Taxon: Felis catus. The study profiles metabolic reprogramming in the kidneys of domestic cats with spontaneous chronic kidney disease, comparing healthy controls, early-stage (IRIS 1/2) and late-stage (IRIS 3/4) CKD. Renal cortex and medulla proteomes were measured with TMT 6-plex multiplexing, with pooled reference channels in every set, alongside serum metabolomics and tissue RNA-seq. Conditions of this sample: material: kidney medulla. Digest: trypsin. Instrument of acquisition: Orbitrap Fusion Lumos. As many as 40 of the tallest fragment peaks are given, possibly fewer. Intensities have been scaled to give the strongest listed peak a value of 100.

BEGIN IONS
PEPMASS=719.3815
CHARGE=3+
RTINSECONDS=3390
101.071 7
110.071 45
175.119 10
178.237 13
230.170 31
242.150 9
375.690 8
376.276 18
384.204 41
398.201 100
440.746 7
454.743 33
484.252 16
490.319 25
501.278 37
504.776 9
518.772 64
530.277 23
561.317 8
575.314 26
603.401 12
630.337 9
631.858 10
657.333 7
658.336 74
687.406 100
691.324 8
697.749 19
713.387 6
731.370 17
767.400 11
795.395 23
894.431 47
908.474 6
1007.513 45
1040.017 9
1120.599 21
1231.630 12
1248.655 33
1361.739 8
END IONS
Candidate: (tmt)-DGQQHIQLLYTEPGATR (0.99)
Molecular formula: C91[13C]4H151N26[15N]O30
Error: +0.1 ppm
Backbone bonds with an ion: 10 of 16
Source protein: Thrombospondin-like N-terminal domain-containing protein (COL18A1, A0ABI7ZPG2)
Residues the ladder does not order: D1-Q3, T11-E12, P13-T16
Labelled peaks: 101.071: immonium Q; 110.071: immonium H; 175.119: y(1); 230.170: intact tag; 242.150: int(IQ); 384.204: b(2)-H2O; 398.201: b(5)++; 454.743: b(6)++; 484.252: y(5)-NH3; 501.278: y(5); 518.772: b(7)++; 530.277: b(3); 575.314: b(8)++; 630.337: a(4); 631.858: b(9)++; 658.336: b(4); 713.387: b(10)++; 731.370: y(7); 767.400: a(5); 795.395: b(5); 894.431: y(8); 908.474: b(6); 1007.513: y(9); 1120.599: y(10); 1231.630: y(11)-NH3; 1248.655: y(11); 1361.739: y(12)